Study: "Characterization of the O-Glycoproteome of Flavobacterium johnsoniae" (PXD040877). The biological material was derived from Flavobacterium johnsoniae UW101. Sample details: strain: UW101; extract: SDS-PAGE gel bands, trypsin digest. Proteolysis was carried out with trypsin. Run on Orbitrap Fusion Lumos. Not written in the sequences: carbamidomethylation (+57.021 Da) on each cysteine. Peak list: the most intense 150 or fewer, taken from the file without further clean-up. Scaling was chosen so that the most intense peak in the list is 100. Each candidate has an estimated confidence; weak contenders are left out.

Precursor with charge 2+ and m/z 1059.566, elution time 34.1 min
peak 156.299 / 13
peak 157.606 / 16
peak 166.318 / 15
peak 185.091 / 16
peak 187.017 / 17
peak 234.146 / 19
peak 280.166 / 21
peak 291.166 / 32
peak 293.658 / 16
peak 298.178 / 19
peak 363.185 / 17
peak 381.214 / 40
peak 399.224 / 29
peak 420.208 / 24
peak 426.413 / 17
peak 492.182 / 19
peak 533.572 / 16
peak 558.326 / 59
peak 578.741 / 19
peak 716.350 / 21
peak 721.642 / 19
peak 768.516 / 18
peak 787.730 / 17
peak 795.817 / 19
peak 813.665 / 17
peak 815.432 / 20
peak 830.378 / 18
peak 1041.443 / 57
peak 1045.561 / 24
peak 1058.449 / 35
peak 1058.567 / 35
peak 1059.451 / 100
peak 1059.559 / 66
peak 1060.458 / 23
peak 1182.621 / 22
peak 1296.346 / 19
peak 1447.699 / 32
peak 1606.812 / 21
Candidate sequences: {"[Delta:H(2)C(2)]-ASITLGGNPVHTSGELPAVGSK": 0.35, "something unlisted": 0.65}
Ion assignments: y2 at 234.146, y3 at 291.166, y6 at 558.326, y11 at 1045.561, y12 at 1182.621, y17 at 1606.812, b2 at 185.091, b3 at 298.178, b4 at 399.224, b15 at 1447.699, b3-H2O at 280.166, b4-H2O at 381.214, prec++ at 1059.559